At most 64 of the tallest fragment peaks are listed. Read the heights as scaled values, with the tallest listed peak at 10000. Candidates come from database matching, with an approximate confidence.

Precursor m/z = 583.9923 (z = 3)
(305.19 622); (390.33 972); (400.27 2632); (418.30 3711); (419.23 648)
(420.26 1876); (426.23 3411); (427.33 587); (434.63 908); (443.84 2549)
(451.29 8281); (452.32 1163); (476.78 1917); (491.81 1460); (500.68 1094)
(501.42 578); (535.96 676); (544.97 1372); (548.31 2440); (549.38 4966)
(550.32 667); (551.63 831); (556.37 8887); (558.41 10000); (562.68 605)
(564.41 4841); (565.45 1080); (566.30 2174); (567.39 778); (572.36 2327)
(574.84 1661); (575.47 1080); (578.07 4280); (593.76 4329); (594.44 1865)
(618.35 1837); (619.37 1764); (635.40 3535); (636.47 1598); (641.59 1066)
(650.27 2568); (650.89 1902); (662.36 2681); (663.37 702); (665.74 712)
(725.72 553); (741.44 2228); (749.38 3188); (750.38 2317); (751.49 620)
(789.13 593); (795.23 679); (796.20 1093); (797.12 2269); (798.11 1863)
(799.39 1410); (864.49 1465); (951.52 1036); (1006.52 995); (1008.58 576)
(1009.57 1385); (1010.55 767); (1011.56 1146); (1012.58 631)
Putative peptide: [TMTpro]-DLEHSNDALK[TMTpro]
Estimated probability: 99%
PTMs: a TMTpro tag on the N-terminus and a TMTpro tag on K10
Molecular formula: C63[13C]14H126N16[15N]4O25
Explained intensity: 52%
Bond coverage: 8 of 9
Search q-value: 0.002
Order not fixed by the main ion series: L2-E3
Annotation:
558.41	b7²⁺
451.29	y1
549.38	b7-H2O²⁺
564.41	y2
593.76	b8²⁺
578.07	precursor-H2O³⁺
635.40	y3
662.36	b3
400.27	b4²⁺
650.27	b9²⁺
443.84	b5²⁺
420.26	b1
618.35	y3-NH3
636.47	y3 M+1
864.49	y5
491.81	b6-H2O²⁺
799.39	b4
544.97	y7²⁺
452.32	y1 M+1
500.68	b6²⁺
565.45	y2 M+1
951.52	y6
665.74	y9²⁺
663.37	b3 M+1
535.96	y7-H2O²⁺

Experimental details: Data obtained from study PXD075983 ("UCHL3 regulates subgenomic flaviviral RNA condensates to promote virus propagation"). The sample comes from Homo sapiens. Proteolysis: trypsin. Fragmentation was carried out by CID, with Q Exactive HF as the instrument. Fragment m/z values are accurate only to about 0.5.